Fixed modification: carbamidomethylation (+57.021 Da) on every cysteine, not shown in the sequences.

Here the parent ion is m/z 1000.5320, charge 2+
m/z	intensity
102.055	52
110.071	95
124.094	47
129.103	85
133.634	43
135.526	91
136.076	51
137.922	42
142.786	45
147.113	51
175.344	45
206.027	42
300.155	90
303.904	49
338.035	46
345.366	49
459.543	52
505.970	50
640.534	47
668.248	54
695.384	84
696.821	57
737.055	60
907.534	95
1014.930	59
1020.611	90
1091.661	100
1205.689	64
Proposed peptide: LGEYGFQNAILVRYTQK, probability 90%
Mass error: -1.6 ppm | From protein: Albumin (Alb, P07724) | Position in protein: 422-438 | Neutral mass: 1999.049 Da | Stretches of unproven order: L1-E3, Y4-Q7, L11-V12, R13-Q16
Identified fragments: immonium E at 102.06; y1-H2O at 129.10; immonium Y at 136.08; y1 at 147.11; b3 at 300.16; y5 at 695.38; y7 at 907.53; y8 at 1020.61; y9 at 1091.66; y10 at 1205.69

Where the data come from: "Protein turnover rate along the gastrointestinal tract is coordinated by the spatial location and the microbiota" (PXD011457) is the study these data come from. The sample was sourced from Mus musculus. Protein digestion was performed with trypsin. How were the ions fragmented? By HCD.